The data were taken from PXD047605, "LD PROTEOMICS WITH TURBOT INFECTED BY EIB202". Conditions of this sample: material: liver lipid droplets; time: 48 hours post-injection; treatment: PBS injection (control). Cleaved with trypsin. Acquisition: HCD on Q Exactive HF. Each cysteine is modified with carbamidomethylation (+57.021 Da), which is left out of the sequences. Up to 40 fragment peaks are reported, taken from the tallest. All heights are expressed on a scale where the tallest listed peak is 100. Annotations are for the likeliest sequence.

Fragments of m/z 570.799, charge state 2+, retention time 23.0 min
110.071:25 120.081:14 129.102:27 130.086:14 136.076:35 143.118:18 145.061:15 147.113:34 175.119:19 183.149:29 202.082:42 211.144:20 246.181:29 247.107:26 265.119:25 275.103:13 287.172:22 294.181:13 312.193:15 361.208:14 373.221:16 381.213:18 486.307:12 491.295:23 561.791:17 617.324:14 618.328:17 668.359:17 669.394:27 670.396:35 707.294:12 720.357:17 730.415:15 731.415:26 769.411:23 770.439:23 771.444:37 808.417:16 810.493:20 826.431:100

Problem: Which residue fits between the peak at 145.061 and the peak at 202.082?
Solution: Gap 57.021: glycine (G), residue mass 57.021.

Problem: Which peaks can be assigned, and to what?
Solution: y1 147.11 | y2 294.18 | y3 381.21 | y6 668.36 | y7 769.41 | y8 826.43 | b2 145.06 | b3 202.08 | y1-H2O 129.10 | y1-NH3 130.09 | y8-H2O 808.42 | parent-H2O++ 561.79 | imm(F) 120.08

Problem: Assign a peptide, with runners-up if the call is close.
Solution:
1. SGGLGTSTVSFK	99%

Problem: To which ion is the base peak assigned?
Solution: You are looking at y8 at m/z 826.431, which corresponds to the last 8 residues (GTSTVSFK), charge 1+.